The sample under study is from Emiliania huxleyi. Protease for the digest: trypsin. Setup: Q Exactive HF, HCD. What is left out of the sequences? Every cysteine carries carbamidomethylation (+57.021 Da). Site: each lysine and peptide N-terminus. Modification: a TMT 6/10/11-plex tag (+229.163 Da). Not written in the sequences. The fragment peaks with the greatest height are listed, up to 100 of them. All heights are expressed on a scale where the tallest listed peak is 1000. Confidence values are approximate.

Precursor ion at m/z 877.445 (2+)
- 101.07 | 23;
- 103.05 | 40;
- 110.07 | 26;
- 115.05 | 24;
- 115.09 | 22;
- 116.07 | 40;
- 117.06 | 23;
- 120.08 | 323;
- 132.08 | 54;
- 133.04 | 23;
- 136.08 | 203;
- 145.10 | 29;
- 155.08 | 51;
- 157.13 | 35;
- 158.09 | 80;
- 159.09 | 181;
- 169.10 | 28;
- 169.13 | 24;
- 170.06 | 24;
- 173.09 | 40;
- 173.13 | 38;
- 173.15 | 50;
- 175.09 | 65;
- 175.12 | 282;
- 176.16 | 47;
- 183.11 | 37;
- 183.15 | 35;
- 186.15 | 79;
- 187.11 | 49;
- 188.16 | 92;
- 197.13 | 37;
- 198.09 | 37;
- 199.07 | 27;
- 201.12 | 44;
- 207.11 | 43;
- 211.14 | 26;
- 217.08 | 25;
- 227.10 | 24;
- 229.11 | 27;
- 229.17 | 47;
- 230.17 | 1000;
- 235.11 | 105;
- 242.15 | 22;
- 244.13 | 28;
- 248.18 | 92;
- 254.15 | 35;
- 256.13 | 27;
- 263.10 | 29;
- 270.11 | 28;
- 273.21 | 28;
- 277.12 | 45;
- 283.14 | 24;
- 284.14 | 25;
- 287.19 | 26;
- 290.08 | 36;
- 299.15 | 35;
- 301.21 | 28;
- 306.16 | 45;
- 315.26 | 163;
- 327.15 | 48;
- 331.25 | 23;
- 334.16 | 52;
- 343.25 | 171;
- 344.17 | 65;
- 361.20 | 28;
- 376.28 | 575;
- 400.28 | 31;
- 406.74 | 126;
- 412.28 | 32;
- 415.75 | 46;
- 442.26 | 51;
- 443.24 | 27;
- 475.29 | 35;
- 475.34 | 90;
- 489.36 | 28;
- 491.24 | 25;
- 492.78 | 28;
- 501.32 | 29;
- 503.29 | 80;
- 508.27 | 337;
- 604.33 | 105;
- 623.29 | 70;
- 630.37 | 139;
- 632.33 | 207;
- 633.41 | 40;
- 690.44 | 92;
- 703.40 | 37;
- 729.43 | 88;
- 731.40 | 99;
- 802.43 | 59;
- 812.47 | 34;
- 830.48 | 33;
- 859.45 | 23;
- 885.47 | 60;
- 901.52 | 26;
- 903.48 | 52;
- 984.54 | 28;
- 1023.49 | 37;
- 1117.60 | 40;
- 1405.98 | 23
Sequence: LCEVATVEDFWR (prob. 99%)
Modifications: only the fixed ones
Calculated monoisotopic mass: 1752.8708 Da
Neutral mass: 1752.875 Da
Peak identities: y1+ = 175.12, y2+ = 361.20, y3+ = 508.27, y4+ = 623.29, y8+ = 1023.49, b1+ = 343.25, b2+ = 503.29, b3+ = 632.33, b4+ = 731.40, b5+ = 802.43, b6+ = 903.48, y1-NH3+ = 158.09, y2-NH3+ = 344.17, y3-NH3+ = 491.24, b6-H2O+ = 885.47, b7-H2O+ = 984.54, a1+ = 315.26, a2+ = 475.29, a3+ = 604.33, a4+ = 703.40, F immonium = 120.08, C(cam) immonium = 133.04, W immonium = 159.09, whole tag = 230.17